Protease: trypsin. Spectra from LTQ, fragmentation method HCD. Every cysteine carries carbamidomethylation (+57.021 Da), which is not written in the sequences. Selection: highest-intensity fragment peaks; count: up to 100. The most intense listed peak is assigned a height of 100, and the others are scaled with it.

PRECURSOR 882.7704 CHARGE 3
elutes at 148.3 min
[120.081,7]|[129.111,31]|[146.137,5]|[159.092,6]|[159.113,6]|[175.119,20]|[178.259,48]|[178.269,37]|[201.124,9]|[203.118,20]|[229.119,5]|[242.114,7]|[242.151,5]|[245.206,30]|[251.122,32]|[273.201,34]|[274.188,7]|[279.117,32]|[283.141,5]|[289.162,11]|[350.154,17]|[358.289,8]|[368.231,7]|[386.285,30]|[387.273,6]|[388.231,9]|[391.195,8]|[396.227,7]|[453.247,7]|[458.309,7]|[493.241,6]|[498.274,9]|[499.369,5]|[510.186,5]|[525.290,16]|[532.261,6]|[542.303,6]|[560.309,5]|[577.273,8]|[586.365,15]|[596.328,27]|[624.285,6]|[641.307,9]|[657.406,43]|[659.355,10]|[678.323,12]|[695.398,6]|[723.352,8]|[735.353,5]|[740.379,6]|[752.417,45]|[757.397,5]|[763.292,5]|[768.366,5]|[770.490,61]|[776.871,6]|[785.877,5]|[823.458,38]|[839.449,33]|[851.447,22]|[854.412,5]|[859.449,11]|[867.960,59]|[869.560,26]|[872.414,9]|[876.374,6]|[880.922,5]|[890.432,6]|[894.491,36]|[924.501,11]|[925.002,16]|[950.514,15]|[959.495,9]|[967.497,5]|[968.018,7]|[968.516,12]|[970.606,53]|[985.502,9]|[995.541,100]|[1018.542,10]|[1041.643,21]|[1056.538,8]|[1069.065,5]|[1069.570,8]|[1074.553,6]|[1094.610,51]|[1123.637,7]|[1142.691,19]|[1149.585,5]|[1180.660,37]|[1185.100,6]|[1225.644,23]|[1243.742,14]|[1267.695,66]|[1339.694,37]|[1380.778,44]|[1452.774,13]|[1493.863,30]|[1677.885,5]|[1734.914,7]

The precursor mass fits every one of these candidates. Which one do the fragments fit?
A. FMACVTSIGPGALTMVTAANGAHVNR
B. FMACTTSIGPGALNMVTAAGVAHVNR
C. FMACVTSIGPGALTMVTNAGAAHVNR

The answer is B. Tally of matched b and y ions: 9 for A, 26 for B and 9 for C.

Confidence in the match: near certain, 99%
Peaks accounted for:
m/z 120.081: Imm-F
m/z 175.119: y1+
m/z 201.124: int(SI)
m/z 242.151: int(GAL)
m/z 251.122: a2+
m/z 279.117: b2+
m/z 283.141: int(GPGA)
m/z 289.162: y2+
m/z 350.154: b3+
m/z 388.231: y3+
m/z 453.247: int(PGALN)
m/z 498.274: y10++
m/z 510.186: b4+
m/z 525.290: y4+
m/z 596.328: y5+
m/z 695.398: y6+
m/z 752.417: y7+
m/z 823.458: y8+
m/z 839.449: y17++
m/z 859.449: y18-NH3++
m/z 867.960: y18++
m/z 894.491: y9+
m/z 924.501: y19++
m/z 925.002: y19++ 13C
m/z 968.018: y20++
m/z 968.516: y20++ 13C
m/z 995.541: y10+
m/z 1018.542: y21++
m/z 1069.065: y22++
m/z 1069.570: y22++ 13C
m/z 1094.610: y11+
m/z 1225.644: y12+
m/z 1339.694: y13+
m/z 1452.774: y14+
m/z 1677.885: y17+
m/z 1734.914: y18+